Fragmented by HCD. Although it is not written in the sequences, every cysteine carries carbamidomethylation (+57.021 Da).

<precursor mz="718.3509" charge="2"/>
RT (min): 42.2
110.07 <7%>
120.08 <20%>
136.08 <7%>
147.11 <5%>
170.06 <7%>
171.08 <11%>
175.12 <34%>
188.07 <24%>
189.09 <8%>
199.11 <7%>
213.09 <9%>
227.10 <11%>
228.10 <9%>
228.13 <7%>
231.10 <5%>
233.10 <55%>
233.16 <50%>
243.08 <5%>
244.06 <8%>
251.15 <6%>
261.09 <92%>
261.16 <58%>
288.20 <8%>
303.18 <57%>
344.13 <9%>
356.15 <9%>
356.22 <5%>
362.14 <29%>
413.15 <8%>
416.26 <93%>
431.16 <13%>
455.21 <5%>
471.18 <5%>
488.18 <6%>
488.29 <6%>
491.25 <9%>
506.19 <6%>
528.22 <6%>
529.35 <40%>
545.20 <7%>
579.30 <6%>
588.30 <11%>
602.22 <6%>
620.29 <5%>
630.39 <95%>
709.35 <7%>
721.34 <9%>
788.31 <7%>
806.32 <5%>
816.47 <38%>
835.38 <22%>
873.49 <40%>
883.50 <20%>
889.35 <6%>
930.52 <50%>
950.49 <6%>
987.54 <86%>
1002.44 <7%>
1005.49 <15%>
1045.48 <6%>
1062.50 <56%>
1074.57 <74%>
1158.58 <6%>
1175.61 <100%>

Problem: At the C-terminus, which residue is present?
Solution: Arginine (R).

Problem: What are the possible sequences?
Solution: METSGGGWTIIQR, probability 99%

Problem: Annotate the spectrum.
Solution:
int TS-H2O: 171.08
y1: 175.12
int TS: 189.09
int ET-H2O: 213.09
int ET: 231.10
a2: 233.10
b2-H2O: 243.08
b2: 261.09
y2: 303.18
b3-H2O: 344.13
b3: 362.14
y3: 416.26
b4-H2O: 431.16
b5-H2O: 488.18
b5: 506.19
y4: 529.35
b6-H2O: 545.20
y11-H2O^2: 579.30
b7-H2O: 602.22
y5: 630.39
precursor-H2O^2: 709.35
b8-H2O: 788.31
b8: 806.32
y6: 816.47
y7: 873.49
b9-H2O: 889.35
y8: 930.52
y9: 987.54
b10-H2O: 1002.44
y10: 1074.57
y11-NH3: 1158.58
y11: 1175.61